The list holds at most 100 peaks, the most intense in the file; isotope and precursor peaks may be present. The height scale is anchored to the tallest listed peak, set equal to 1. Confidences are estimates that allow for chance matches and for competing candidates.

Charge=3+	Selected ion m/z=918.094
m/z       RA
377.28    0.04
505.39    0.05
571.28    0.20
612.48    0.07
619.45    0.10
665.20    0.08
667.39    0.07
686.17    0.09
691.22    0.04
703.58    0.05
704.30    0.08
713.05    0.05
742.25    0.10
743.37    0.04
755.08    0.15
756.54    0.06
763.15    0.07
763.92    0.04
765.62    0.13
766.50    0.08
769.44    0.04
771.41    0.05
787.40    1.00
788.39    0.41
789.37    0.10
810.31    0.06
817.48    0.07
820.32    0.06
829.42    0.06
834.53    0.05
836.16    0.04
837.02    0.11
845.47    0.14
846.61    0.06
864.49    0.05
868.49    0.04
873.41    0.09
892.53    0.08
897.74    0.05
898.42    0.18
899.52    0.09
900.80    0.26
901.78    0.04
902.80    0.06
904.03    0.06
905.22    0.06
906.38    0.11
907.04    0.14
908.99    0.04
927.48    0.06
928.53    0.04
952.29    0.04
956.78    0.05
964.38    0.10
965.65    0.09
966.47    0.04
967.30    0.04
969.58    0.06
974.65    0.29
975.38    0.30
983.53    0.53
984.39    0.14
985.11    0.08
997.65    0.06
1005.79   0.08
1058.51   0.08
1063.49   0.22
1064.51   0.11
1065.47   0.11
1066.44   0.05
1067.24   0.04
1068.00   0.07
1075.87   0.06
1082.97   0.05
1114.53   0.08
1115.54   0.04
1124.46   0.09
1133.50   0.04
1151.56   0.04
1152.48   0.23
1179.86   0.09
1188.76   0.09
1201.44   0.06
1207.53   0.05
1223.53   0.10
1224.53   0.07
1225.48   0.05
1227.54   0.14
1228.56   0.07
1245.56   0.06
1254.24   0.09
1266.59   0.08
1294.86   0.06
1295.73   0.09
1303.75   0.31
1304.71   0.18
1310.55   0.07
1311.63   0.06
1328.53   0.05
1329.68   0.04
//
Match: AYHEQLSVGEITNSC(+57.02)FEPANQMVK
Probability correct: 0.99
Alternatives: none
PTMs: carbamidomethylation on C15; Formula: C118H182N32O40S2; Monoisotopic mass: 2751.2633 Da; Explained intensity: 45%; Backbone bonds with an ion: 13 of 23; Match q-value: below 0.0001; Stretches of unproven order: A1-L6, V8-E10, F16-E17, P18-N20
Labelled peaks:
- 377.28: y3
- 505.39: y4
- 742.25: b6
- 743.37: b6 M+1
- 765.62: b14^2
- 787.40: y7
- 788.39: y7 M+1
- 829.42: b7
- 845.47: b15^2
- 898.42: y8-H2O
- 899.52: y8-H2O M+1
- 974.65: b17-H2O^2
- 983.53: b17^2
- 1063.49: y9
- 1064.51: y9 M+1
- 1114.53: b10
- 1115.54: b10 M+1
- 1124.46: b20^2
- 1188.76: b21^2
- 1223.53: y10
- 1224.53: y10 M+1
- 1227.54: b11
- 1228.56: b11 M+1
- 1254.24: b22^2
- 1303.75: b23^2
- 1310.55: y11
- 1328.53: b12
- 1329.68: b12 M+1

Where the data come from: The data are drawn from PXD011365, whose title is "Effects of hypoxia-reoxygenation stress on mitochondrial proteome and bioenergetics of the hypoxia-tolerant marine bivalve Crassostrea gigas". The specimen is from Magallana gigas. Sample details: material: gill mitochondria; extract: phosphoprotein-enriched mitochondrial proteins. Cleaved with trypsin. Fragment tolerance: 0.5 m/z.